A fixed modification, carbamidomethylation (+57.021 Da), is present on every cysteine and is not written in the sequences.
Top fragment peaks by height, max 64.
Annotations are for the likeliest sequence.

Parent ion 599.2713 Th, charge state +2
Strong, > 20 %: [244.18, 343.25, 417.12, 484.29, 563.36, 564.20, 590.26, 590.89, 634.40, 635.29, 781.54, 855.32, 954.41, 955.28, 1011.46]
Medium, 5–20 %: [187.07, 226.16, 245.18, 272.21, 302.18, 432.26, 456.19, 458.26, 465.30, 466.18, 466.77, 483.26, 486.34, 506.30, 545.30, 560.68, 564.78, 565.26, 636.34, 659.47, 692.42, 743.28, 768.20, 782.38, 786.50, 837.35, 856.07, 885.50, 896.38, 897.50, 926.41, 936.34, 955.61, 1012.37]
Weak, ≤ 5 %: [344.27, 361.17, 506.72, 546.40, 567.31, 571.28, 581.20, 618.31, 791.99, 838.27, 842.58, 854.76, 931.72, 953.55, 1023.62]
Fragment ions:
187.07 → b2
226.16 → y2-H2O
244.18 → y2
302.18 → b3
343.25 → y3
417.12 → b4
506.30 → y4
545.30 → y5-H2O
563.36 → y5
590.26 → parent-H2O(2+)
634.40 → y6
692.42 → b7
781.54 → y7
782.38 → y7 13C
837.35 → b8-H2O
838.27 → b8-H2O 13C
855.32 → b8
896.38 → y8
897.50 → y8 13C
926.41 → a9
936.34 → b9-H2O
954.41 → b9
955.28 → b9 13C
1011.46 → y9
1012.37 → y9 13C
Sequence: ADDDFAGYVPK [99%]
Molecular formula: C54H76N12O19
Protein: Malonyl-CoA:ACP transacylase (MAT) domain-containing protein (AB1Y20_002656, A0AB34J9N8)
Measured neutral mass: 1196.528 Da
Termini: one end was not made by the enzyme

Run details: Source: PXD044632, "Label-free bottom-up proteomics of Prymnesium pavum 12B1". Sample organism: Prymnesium parvum. Sample conditions: strain: 12B1; material: lyophilized cell pellet; extract: tryptic peptides (urea/SDS lysate). Proteolytic enzyme: trypsin. Precursors were fragmented using CID; instrument: Orbitrap Fusion. MS2 resolution: low (0.5 m/z tolerance).